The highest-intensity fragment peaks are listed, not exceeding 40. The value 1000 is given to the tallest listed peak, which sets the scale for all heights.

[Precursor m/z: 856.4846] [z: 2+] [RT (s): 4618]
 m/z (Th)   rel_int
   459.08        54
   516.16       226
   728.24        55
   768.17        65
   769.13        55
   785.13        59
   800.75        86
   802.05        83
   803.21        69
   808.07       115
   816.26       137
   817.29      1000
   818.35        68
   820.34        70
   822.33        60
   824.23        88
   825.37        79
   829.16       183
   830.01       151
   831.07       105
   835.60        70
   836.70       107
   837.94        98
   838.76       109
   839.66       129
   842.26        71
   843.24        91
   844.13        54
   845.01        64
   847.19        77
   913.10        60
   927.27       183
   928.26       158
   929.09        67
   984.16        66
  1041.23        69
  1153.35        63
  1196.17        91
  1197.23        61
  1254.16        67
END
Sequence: ENESVLLGAAVLGAVAAK (prob. 0.90)
Molecular formula: C75H130N20O25; Precursor mass error: +1.8 ppm; Share of listed intensity explained: 22%
Ions assigned: 459.08 y5, 516.16 y6, 728.24 y8, 768.17 b7-17, 785.13 b7, 824.23 b8-18, 842.26 b8, 913.10 b9, 927.27 y11, 984.16 b10, 1153.35 y13

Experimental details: Protein cleavage by trypsin. Fragmented by CID. Low-resolution MS/MS; allow 0.5 m/z on fragment masses.